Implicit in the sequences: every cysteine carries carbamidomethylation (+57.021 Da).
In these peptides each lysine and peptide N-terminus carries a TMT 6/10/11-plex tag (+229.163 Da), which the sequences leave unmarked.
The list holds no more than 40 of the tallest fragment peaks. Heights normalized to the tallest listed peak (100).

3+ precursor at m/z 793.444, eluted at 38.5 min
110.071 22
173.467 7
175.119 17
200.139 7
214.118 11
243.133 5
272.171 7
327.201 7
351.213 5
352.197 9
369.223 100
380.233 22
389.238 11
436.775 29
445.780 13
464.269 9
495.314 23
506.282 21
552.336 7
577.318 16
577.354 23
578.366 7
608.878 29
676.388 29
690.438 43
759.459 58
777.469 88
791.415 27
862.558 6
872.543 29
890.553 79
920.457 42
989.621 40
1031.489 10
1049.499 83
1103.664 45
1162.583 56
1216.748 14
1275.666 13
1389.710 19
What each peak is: 175.119 (y1 +R) | 272.171 (y2 +P) | 369.223 (y3 +P) | 506.282 (y4 +H) | 577.318 (y5 +A) | 676.388 (y6 +V) | 791.415 (y7 +D) | 920.457 (y8 +E) | 1049.499 (y9 +E) | 1162.583 (y10 +L) | 1275.666 (y11 +L) | 1389.710 (y12 +N) | 464.269 (b2 +SF) | 577.354 (b3 +L) | 690.438 (b4 +L) | 777.469 (b5 +S) | 890.553 (b6 +L) | 989.621 (b7 +V) | 1103.664 (b8 +N) | 1216.748 (b9 +L) | 351.213 (y3-H2O) | 352.197 (y3-NH3) | 1031.489 (y9-H2O) | 759.459 (b5-H2O) | 872.543 (b6-H2O) | 862.558 (a6) | 214.118 (int(VN)) | 243.133 (int(LE)) | 327.201 (int(LVN)) | 110.071 (imm(H))
Sequences that fit: {"SFLLSLVNLLEEDVAHPPR": 0.99}
Mods: only the fixed ones
Elemental formula: C106[13C]4H177N26[15N]O31
Calculated monoisotopic mass: 2377.3208 Da
Backbone bonds with an ion: 17 of 18
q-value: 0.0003
Protein match: Ring finger-like protein (CTHT_0041320, G0SA81)
Position in protein: 62-80
Species: Chaetomium thermophilum
Observed mass: 2377.310 Da
Residues whose order the peaks leave open: S1-F2

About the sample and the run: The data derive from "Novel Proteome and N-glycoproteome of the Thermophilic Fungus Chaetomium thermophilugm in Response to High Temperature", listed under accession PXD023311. The sample was taken from Thermochaetoides thermophila. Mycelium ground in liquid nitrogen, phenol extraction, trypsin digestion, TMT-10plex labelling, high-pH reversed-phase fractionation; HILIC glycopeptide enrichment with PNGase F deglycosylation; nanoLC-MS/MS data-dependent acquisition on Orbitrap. Sample conditions: strain: CGMCC 3.17990; material: mycelium; medium: CCM medium; time: 3 days growth; temperature: 30, 50 and 55 °C mixed in one TMT set; fraction: 18. The protease used was trypsin. Spectra were acquired by HCD fragmentation; the instrument was Q Exactive Plus.